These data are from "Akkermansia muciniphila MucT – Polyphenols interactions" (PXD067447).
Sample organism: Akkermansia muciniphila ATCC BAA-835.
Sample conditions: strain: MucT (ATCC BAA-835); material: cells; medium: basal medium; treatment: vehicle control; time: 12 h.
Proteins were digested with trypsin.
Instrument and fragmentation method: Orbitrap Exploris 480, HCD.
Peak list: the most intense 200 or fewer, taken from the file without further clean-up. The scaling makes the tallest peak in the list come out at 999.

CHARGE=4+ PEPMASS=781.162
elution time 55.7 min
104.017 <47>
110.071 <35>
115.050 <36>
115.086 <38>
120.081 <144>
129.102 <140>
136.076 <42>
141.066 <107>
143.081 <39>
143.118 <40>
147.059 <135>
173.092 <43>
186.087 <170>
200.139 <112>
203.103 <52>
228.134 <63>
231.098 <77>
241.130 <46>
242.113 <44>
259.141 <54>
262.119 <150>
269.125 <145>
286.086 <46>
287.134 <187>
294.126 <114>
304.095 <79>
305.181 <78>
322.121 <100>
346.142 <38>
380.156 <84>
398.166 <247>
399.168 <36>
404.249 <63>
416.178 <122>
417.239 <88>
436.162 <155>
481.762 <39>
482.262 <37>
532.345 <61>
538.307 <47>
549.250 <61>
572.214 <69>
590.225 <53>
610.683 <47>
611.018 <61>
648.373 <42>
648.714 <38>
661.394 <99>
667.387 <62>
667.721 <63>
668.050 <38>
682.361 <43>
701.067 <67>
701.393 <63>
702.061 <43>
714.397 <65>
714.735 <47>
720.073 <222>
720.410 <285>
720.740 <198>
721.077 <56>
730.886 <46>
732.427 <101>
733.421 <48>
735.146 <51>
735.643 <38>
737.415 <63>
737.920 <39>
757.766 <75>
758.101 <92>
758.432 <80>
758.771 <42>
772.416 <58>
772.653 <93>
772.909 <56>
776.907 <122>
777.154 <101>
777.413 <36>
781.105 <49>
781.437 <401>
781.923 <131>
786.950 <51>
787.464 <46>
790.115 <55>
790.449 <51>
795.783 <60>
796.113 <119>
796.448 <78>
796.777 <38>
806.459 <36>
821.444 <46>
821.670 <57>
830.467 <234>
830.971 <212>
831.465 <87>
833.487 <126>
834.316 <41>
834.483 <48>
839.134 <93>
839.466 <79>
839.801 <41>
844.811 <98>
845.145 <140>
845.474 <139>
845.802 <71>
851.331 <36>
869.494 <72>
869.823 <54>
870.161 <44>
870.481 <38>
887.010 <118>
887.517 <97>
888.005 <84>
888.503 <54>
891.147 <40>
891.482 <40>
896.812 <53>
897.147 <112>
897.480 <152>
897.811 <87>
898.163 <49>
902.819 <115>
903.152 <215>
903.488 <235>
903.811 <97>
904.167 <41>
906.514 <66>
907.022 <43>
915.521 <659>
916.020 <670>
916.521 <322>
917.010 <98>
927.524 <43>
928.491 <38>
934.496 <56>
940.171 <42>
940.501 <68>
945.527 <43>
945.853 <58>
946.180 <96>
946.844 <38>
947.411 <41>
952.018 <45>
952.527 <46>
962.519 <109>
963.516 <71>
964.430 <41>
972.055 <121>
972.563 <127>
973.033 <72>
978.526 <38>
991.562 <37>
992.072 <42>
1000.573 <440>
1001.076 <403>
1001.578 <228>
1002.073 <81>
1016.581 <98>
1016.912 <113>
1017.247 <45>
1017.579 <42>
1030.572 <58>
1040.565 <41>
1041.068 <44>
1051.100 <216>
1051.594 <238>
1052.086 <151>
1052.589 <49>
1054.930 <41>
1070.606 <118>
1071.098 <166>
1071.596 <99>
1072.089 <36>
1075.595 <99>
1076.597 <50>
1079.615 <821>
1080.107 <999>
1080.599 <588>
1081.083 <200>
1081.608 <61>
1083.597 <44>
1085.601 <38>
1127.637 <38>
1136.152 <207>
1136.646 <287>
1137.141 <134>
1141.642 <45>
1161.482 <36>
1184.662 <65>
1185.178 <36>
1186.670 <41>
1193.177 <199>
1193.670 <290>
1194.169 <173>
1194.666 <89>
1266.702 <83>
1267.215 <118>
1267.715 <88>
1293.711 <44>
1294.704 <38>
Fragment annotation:
ion	m/z
y3	305.181
y4	404.249
y5	532.345
y6	661.394
y7	732.427
y8(2+)	417.239
y9	962.519
y9(2+)	481.762
y10	1075.595
y10(2+)	538.307
y13(2+)	737.415
y14(2+)	786.950
y15(2+)	830.467
y16(2+)	887.010
y17(2+)	915.521
y17(3+)	610.683
y18(2+)	972.055
y18(3+)	648.373
y19(2+)	1000.573
y19(3+)	667.387
y20(2+)	1051.100
y20(3+)	701.067
y21(2+)	1079.615
y21(3+)	720.073
y22(2+)	1136.152
y22(3+)	757.766
y23(2+)	1193.177
y23(3+)	795.783
y24(2+)	1266.702
y24(3+)	844.811
y25(3+)	902.819
b2	115.050
b3	186.087
b4	287.134
b5	416.178
b6	590.225
b8	851.331
b9	964.430
y1-H2O	129.102
y17-H2O(2+)	906.514
y19-H2O(2+)	991.562
y21-H2O(2+)	1070.606
y22-NH3(2+)	1127.637
y23-NH3(2+)	1184.662
b4-H2O	269.125
b5-H2O	398.166
b6-H2O	572.214
b8-NH3	834.316
b12-H2O	1161.482
a4	259.141
parent-NH3(4+)	776.907
internal-AT	173.092
internal-NL-CO	200.139
internal-TE-CO	203.103
internal-NL	228.134
internal-TE	231.098
internal-FN	262.119
internal-EC[Propionamide]-H2O	286.086
internal-C[Propionamide]F-CO	294.126
internal-EC[Propionamide]	304.095
internal-C[Propionamide]F	322.121
internal-C[Propionamide]FN	436.162
internal-C[Propionamide]FNL	549.250
immonium F	120.081
b5-H2O iso1	399.168
y9(2+) iso1	482.262
y17(3+) iso1	611.018
y19(3+) iso1	667.721
y19(3+) iso2	668.050
y21(3+) iso1	720.410
y21(3+) iso2	720.740
y21(3+) iso3	721.077
y13(2+) iso1	737.920
y22(3+) iso1	758.101
y22(3+) iso2	758.432
y22(3+) iso3	758.771
parent-NH3(4+) iso1	777.154
y23(3+) iso1	796.113
y23(3+) iso2	796.448
y23(3+) iso3	796.777
y15(2+) iso1	830.971
y24(3+) iso1	845.145
y24(3+) iso2	845.474
y24(3+) iso3	845.802
y16(2+) iso1	887.517
y25(3+) iso1	903.152
y25(3+) iso2	903.488
y17-H2O(2+) iso1	907.022
y17(2+) iso1	916.020
y17(2+) iso2	916.521
y9 iso1	963.516
y18(2+) iso1	972.563
y19-H2O(2+) iso1	992.072
y19(2+) iso1	1001.076
y19(2+) iso2	1001.578
y19(2+) iso3	1002.073
y20(2+) iso1	1051.594
y10 iso1	1076.597
y22(2+) iso1	1136.646
y22(2+) iso2	1137.141
y23(2+) iso1	1193.670
y23(2+) iso2	1194.169
y23(2+) iso3	1194.666
Proposed sequence: GGATEC[Propionamide]FNLGTGLGLSVREILETAEKVTGK
Confidence: 90%
Also possible: -
Modified residues: propionamide on C6
Monoisotopic mass: 3120.6125 Da
Matched intensity: 63%
Backbone bonds with an ion: 24 of 29
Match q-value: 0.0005
Taxon: Akkermansia muciniphila
Neutral mass: 3120.619 Da
Order not shown by the fragments: R18-I20, T28-K30